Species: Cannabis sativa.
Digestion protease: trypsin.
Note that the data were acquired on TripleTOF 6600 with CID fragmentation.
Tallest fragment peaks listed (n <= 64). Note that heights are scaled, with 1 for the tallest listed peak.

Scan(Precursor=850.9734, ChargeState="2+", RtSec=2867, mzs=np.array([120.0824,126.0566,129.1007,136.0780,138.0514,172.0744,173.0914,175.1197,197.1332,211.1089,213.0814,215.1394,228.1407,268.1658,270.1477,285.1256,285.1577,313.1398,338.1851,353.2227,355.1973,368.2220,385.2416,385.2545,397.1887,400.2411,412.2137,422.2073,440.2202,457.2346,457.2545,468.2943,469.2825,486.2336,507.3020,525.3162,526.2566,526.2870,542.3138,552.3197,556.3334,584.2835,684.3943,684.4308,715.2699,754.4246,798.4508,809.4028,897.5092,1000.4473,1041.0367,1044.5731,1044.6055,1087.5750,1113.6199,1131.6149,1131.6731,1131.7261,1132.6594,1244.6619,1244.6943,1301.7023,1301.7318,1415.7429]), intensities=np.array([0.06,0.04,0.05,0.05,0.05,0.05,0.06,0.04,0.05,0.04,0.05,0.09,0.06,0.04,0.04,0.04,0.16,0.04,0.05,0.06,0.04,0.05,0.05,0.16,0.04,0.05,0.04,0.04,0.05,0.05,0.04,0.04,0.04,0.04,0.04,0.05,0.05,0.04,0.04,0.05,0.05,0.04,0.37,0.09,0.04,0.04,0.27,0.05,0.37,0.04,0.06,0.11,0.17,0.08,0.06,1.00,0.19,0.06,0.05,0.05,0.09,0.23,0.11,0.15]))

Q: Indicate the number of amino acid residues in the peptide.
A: A total of 16 residues.

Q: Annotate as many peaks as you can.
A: Imm-F = 120.0824, b2+ = 173.0914, y1+ = 175.1197, int TL = 215.1394, b3-H2O+ = 268.1658, y3-NH3+ = 368.2220, y3+ = 385.2545, b5-NH3+ = 440.2202, b5+ = 457.2346, y4-H2O+ = 468.2943, y4-NH3+ = 469.2825, b6-H2O+ = 552.3197, y6+ = 684.3943, y7+ = 798.4508, y8+ = 897.5092, y9+ = 1044.5731, y10-H2O+ = 1113.6199, y10+ = 1131.6149, y11+ = 1244.6943, y12+ = 1301.7318, y13+ = 1415.7429

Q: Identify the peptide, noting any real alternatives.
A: ATLNGISFVNPTTPIR
Reliability: confident, 99%

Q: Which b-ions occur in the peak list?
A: b2 and b5.